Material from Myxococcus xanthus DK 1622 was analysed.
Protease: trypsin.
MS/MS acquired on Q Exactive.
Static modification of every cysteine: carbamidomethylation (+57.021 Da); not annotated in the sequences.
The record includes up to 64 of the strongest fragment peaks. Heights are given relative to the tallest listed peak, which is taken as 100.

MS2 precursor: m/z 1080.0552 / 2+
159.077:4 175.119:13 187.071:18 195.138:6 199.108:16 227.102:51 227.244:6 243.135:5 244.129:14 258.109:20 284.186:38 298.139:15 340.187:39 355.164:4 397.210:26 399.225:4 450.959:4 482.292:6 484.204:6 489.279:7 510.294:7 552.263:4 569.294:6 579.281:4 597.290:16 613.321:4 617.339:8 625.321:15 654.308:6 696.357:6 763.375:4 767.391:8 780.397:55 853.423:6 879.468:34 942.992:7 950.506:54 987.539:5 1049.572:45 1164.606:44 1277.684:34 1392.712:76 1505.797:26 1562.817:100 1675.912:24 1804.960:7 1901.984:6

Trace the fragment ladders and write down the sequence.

The neutral mass is 2158.096 Da for the 2+ precursor at m/z 1080.0552.

Start at 19.018 (water plus a proton) and follow the y series from the C-terminus:
y1 175.119: +156.101 = R
y(n) 489.279: +314.160 = a gap consistent with K + W
y(n) 617.339: +128.060 = Q
y(n) 780.397: +163.058 = Y
y(n) 879.468: +99.071 = V
y(n) 950.506: +71.038 = A
y(n) 1049.572: +99.066 = V
y(n) 1164.606: +115.034 = D
y(n) 1277.684: +113.078 = L/I
y(n) 1392.712: +115.028 = D
y(n) 1505.797: +113.085 = L/I
y(n) 1562.817: +57.020 = G
y(n) 1675.912: +113.095 = L/I
y(n) 1804.960: +129.048 = E
Taking the last y ion from MH+ leaves 354.14 = an unresolved gap

b ladder, read from the N-terminal end, beginning with a proton (1.007):
b(n) 187.071: +186.064 = a gap consistent with W, or A + D, or E + G
b(n) 258.109: +71.038 = A
b(n) 355.164: +97.055 = P
b(n) 484.204: +129.040 = E
b(n) 597.290: +113.086 = L/I
b(n) 654.308: +57.018 = G
b(n) 767.391: +113.083 = L/I

From these steps alone: <gap 186.064>APELGLDLDVAVYQ<gap 314.160>R. Each L may be isoleucine.

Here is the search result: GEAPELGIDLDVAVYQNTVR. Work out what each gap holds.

186.064 = GE (calculated 186.064)
314.160 = NTV (calculated 314.159)
Its calculated mass is 2158.091 Da, and the precursor gives 2158.096.

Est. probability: 99%
Peak identities: 175.119 (y1 +R); 489.279 (y4 +NTV); 617.339 (y5 +Q); 780.397 (y6 +Y); 879.468 (y7 +V); 950.506 (y8 +A); 1049.572 (y9 +V); 1164.606 (y10 +D); 1277.684 (y11 +L); 1392.712 (y12 +D); 1505.797 (y13 +I); 1562.817 (y14 +G); 1675.912 (y15 +L); 1804.960 (y16 +E); 1901.984 (y17 +P); 187.071 (b2 +GE); 258.109 (b3 +A); 355.164 (b4 +P); 484.204 (b5 +E); 597.290 (b6 +L); 654.308 (b7 +G); 767.391 (b8 +I); 763.375 (y6-NH3); 942.992 (y17-NH3++); 579.281 (b6-H2O); 159.077 (a2); 569.294 (a6); 199.108 (internal-PE-CO); 227.102 (internal-PE); 243.135 (internal-EL); 298.139 (internal-EAP); 340.187 (internal-PEL); 397.210 (internal-PELG); 399.225 (internal-LGID); 510.294 (internal-PELGI); 625.321 (internal-PELGID)